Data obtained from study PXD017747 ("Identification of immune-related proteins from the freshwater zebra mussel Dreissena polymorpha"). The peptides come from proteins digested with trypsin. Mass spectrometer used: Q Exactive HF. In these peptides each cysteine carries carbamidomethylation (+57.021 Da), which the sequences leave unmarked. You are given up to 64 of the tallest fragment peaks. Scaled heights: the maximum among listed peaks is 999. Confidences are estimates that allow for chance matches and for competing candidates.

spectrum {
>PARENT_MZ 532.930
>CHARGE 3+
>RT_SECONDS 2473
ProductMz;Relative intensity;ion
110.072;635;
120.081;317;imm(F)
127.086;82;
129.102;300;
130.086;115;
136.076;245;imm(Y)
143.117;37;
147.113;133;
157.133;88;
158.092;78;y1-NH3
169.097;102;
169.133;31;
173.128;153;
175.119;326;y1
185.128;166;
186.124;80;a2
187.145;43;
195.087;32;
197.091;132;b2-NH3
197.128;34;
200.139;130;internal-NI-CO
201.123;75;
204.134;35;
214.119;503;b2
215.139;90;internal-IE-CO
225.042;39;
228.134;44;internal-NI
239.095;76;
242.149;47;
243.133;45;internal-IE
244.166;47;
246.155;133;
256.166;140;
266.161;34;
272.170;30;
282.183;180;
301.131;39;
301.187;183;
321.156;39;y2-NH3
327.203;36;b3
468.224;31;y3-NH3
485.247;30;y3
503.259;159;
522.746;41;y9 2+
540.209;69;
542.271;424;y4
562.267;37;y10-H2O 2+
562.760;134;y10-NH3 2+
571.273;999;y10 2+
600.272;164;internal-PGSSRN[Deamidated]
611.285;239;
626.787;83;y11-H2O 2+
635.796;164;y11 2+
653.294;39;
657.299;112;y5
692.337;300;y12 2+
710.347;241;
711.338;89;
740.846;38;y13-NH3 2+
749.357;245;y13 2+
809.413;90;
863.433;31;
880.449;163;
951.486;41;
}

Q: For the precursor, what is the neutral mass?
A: 1595.768 Da. Working: subtract the proton mass 1.00728 from the m/z, then multiply by 3.

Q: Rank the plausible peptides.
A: VNIEPGSSRN[Deamidated]GFYR
Probability: 99%
Also possible: none close